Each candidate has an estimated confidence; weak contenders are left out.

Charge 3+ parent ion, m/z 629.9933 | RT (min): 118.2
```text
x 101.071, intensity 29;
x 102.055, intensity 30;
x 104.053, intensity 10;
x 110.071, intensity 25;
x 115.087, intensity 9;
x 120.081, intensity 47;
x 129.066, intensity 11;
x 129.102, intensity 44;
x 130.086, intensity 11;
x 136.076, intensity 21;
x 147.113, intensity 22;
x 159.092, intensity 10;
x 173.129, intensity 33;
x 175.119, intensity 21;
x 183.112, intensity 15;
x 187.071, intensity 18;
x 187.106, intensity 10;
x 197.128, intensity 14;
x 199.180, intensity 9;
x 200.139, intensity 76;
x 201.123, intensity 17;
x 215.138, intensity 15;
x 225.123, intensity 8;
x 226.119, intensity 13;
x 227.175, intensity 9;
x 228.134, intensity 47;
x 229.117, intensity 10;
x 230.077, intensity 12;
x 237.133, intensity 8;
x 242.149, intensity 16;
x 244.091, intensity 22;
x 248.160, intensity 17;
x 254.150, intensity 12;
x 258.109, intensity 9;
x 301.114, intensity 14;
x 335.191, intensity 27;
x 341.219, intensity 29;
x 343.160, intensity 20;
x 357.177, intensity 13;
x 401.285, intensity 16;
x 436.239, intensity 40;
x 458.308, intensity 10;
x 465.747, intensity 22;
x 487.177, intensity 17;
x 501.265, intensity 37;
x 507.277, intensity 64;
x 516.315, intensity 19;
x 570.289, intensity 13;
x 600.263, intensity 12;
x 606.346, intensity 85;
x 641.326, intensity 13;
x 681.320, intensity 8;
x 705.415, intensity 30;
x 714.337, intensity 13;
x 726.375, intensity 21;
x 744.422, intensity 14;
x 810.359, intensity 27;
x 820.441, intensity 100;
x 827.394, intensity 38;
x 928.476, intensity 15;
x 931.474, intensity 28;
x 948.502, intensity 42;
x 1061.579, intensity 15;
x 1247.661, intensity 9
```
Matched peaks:
101.07	Q immonium
102.06	E immonium
129.07	internal-AG
129.10	y1-H2O+
130.09	y1-NH3+
147.11	y1+
187.07	internal-DA
199.18	internal-LI-CO
200.14	a2+
227.18	internal-LI
228.13	b2+
230.08	internal-ND
242.15	internal-IQ
244.09	internal-QD
248.16	y2+
258.11	internal-AGE
301.11	internal-NDA
335.19	y3+
341.22	b3+
343.16	internal-IND
357.18	internal-IQD
436.24	y4+
465.75	y9-H2O++
507.28	y5+
570.29	b5+
606.35	y6+
641.33	b6+
681.32	b7-NH3+
705.42	y7+
810.36	b8-NH3+
820.44	y8+
827.39	b8+
931.47	y9-NH3+
948.50	y9+
1061.58	y10+
Candidate peptides:
1) NLINDAGEIQDVVATSTK (near certain, 99%)
PTMs: none
Formula: C79H134N22O31
Monoisotopic mass: 1886.9585 Da
Precursor error: -0.2 ppm
Intensity explained: 68%
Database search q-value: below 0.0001
Species: Mus musculus
Observed mass: 1886.958 Da
Residues the ladder does not order: N1-L2, N4-D5, G7-E8

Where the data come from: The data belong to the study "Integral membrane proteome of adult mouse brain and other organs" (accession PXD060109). Sample species: Mus musculus. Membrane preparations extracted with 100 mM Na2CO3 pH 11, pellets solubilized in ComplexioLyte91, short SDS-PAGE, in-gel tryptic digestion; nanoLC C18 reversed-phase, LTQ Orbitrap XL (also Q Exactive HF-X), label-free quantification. Experimental condition: genotype: wild type; material: kidney; extract: integral membrane fraction (carbonate-extracted); time: adult. Proteins were cut into peptides with trypsin.